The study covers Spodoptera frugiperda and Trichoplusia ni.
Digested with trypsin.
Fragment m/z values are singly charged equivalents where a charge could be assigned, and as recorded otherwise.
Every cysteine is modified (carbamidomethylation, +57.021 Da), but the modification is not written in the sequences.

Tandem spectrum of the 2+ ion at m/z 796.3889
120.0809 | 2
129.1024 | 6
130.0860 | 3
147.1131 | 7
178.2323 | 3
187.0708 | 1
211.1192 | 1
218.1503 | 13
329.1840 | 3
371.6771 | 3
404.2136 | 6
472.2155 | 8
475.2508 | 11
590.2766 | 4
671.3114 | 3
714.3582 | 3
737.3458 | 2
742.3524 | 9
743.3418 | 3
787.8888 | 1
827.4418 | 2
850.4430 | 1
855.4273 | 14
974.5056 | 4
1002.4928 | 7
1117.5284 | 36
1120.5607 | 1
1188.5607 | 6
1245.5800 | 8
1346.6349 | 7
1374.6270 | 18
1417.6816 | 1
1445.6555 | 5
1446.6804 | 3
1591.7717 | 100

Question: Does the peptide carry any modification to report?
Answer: No, there is none to report.

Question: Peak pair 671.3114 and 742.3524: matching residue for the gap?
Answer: The step is 71.0410; alanine (A) has residue mass 71.0371 and matches it.

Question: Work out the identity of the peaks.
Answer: {"imm. F": 120.0809, "y1-H2O": 129.1024, "y1-NH3": 130.0860, "y1": 147.1131, "DA internal": 187.0708, "b2-NH3": 211.1192, "y2": 218.1503, "y3-H2O": 329.1840, "b7^2+": 371.6771, "y4": 404.2136, "b4": 472.2155, "y5": 475.2508, "y6": 590.2766, "b6": 671.3114, "y7": 737.3458, "b7": 742.3524, "a8": 827.4418, "b8": 855.4273, "a9": 974.5056, "b9": 1002.4928, "b10": 1117.5284, "y11": 1120.5607, "b11": 1188.5607, "b12": 1245.5800, "y13-H2O": 1346.6349, "b13": 1374.6270, "b14": 1445.6555, "precursor": 1591.7717}

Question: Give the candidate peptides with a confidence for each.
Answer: AREDAQALFDAGEAK
Confidence in the match: secure

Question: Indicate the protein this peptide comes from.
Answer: Annexin (LOC113501989, A0A7E5WFF1, Trichoplusia ni), residues 176 to 190.

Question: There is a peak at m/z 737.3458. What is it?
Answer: The ion observed at m/z 737.3458 is y7. It represents the last 7 residues (FDAGEAK), charge 1+.

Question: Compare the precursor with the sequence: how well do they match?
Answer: Error -0.3 ppm vs. calculated m/z 796.3892.

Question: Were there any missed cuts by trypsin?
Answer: 1 missed: after R2.